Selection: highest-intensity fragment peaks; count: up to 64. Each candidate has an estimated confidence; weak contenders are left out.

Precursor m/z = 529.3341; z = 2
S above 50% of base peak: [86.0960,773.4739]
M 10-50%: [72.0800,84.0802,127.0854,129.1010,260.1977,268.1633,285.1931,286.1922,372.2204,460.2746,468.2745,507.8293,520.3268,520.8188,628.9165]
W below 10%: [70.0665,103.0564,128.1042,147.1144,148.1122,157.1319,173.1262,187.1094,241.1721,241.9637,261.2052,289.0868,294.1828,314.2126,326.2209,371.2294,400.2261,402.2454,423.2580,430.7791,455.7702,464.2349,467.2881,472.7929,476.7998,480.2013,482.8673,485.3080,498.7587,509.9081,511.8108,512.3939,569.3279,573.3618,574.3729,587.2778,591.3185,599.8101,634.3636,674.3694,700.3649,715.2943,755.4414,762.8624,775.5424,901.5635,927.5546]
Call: LK[Carbamyl]SLIAELK (0.90)
Modifications: carbamylation on K2
Formula: C48H88N12O14
Mass error: -0.6 ppm
Intensity explained: 53%
Precursor neutral mass: 1056.654 Da
Residues the ladder does not order: A6-E7
Assignments:
| m/z | ion |
|---|---|
| 147.1144 | y1 |
| 260.1977 | y2 |
| 460.2746 | y4 |
| 573.3618 | y5 |
| 773.4739 | y7 |
| 472.7929 | y8^2+ |
| 285.1931 | b2 |
| 372.2204 | b3 |
| 485.3080 | b4 |
| 129.1010 | y1-H2O |
| 371.2294 | y3-H2O |
| 927.5546 | y8-NH3 |
| 268.1633 | b2-NH3 |
| 468.2745 | b4-NH3 |
| 520.3268 | parent-H2O^2+ |
| 520.8188 | parent-NH3^2+ |
| 84.0802 | K-NH3 immonium |
| 86.0960 | L/I immonium |

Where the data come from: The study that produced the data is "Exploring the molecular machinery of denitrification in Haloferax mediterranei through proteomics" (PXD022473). Species of origin: Haloferax mediterranei ATCC 33500. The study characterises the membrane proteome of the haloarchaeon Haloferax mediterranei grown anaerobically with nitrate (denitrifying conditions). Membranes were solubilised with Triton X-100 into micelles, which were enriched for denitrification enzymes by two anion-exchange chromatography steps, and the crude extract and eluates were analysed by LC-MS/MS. Conditions of this sample: strain: R-4 (ATCC 33500); material: membrane fraction (detergent micelles); genotype: wild type; treatment: anaerobic with 50 mM nitrate (denitrifying); time: 6 days anaerobic incubation; medium: 20% salt water with 0.5% yeast extract; extract: Triton X-100 solubilised membrane proteins; method: reversed-phase peptide LC, positive ESI QTOF, Auto MS/MS. The sample was digested using trypsin. Note that fragmentation was by CID.